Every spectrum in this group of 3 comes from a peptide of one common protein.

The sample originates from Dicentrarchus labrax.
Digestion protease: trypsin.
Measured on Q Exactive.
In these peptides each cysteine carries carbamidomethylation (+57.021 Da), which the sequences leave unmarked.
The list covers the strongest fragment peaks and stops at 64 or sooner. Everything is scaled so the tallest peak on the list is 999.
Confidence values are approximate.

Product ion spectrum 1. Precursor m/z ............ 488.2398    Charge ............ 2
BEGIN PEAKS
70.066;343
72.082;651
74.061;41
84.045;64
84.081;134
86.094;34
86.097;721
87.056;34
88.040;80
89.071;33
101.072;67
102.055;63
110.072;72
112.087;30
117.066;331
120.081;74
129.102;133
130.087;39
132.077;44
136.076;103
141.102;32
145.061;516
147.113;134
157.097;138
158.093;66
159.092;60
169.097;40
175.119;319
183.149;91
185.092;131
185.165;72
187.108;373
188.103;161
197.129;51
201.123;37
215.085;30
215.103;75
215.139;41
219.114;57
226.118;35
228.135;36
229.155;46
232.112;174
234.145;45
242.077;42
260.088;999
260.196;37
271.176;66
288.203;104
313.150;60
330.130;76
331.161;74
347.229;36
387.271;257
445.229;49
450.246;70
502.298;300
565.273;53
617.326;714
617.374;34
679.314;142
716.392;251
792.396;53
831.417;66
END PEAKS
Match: SGDVDDVLR (firm)
Fragment assignments:
ion	m/z
y1 +R	175.12
y2 +L	288.20
y3 +V	387.27
y4 +D	502.30
y5 +D	617.33
y6 +V	716.39
y7 +D	831.42
b2 +SG	145.06
b3 +D	260.09
y1-17	158.09
y2-17	271.18
b3-18	242.08
a2	117.07
DV-28 internal	187.11
DV internal	215.10
DVD internal	330.13
imm V	72.08
imm L/I	86.10
imm D	88.04
imm R-17	112.09

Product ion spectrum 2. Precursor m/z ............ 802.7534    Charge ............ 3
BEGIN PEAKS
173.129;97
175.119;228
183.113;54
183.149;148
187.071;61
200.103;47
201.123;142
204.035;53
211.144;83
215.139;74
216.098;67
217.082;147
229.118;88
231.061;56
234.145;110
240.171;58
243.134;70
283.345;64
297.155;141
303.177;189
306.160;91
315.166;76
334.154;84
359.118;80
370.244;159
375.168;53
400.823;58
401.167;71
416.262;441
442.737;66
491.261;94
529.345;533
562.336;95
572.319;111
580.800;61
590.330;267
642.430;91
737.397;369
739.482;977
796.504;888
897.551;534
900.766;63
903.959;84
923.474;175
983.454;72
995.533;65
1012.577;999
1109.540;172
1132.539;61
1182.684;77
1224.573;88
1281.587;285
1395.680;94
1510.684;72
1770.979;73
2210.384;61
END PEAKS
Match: KGGFTVFWADDGLDTGPILLQR (firm)
Fragment assignments:
ion	m/z
y1 +R	175.12
y2 +Q	303.18
y3 +L	416.26
y4 +L	529.35
y5 +I	642.43
y6 +P	739.48
y6^2	370.24
y7 +G	796.50
y8 +T	897.55
y9 +D	1012.58
y11 +GL	1182.68
b5	491.26
b6 +V	590.33
b7 +F	737.40
b8 +W	923.47
b10 +AD	1109.54
b11 +D	1224.57
b12 +G	1281.59
b6-18	572.32
a6	562.34
TV-28 internal	173.13
TV-18 internal	183.11
PI-28 internal	183.15
AD internal	187.07
TV internal	201.12
PI internal	211.14
DT internal	217.08
LD internal	229.12
DD internal	231.06
FW-28 internal	306.16
FW internal	334.15
ADDG internal	359.12
DDGL internal	401.17

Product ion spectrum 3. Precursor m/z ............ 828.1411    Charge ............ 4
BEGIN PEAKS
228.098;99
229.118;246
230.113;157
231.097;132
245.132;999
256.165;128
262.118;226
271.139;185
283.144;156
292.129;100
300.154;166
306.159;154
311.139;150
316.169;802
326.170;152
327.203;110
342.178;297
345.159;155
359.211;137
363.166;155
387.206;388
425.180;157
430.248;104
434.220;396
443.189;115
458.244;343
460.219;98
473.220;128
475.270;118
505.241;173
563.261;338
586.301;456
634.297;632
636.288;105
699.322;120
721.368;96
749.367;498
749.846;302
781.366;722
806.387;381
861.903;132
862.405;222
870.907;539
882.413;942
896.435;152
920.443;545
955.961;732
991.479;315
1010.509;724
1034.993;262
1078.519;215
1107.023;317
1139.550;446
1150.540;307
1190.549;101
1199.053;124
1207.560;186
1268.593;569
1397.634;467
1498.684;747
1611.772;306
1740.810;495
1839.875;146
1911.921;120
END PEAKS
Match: MIAAAQYFNSGSSAAVELTEEEKTFAEQMR (firm)
Fragment assignments:
ion	m/z
y2 +MR	306.16
y3 +Q	434.22
y4 +E	563.26
y5 +A	634.30
y6 +F	781.37
y7 +T	882.41
y8 +K	1010.51
y9 +E	1139.55
y10 +E	1268.59
y11 +E	1397.63
y11^2	699.32
y12 +T	1498.68
y12^2	749.85
y13 +L	1611.77
y13^2	806.39
y14 +E	1740.81
y14^2	870.91
y15 +V	1839.88
y15^2	920.44
y16^2 +A	955.96
y17^2 +A	991.48
y18^2 +S	1034.99
y19^2 +S	1078.52
y20^2 +G	1107.02
y21^2 +S	1150.54
y22^2 +N	1207.56
b2 +MI	245.13
b3 +A	316.17
b4 +A	387.21
b5 +A	458.24
b6 +Q	586.30
b7 +Y	749.37
b8 +F	896.44
y14-18^2	861.90
y22-17^2	1199.05
a4	359.21
a5	430.25
a7	721.37
VE internal	229.12
SAA internal	230.11
TE internal	231.10
IAA internal	256.17
FN internal	262.12
AAQ internal	271.14
YF-28 internal	283.14
QY internal	292.13
AVE internal	300.15
YF internal	311.14
IAAA internal	327.20
AAAQ internal	342.18
AQY internal	363.17
YFN internal	425.18
ELTE internal	473.22
y14-18^2 13C	862.41

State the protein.
formyltetrahydrofolate dehydrogenase (aldh1l1, A0A8C4HCS5).

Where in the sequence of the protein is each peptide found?
KGGFTVFWADDGLDTGPILLQR (172-193), MIAAAQYFNSGSSAAVELTEEEKTFAEQMR (341-370), SGDVDDVLR (856-864).

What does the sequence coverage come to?
61 of its 936 residues (7%).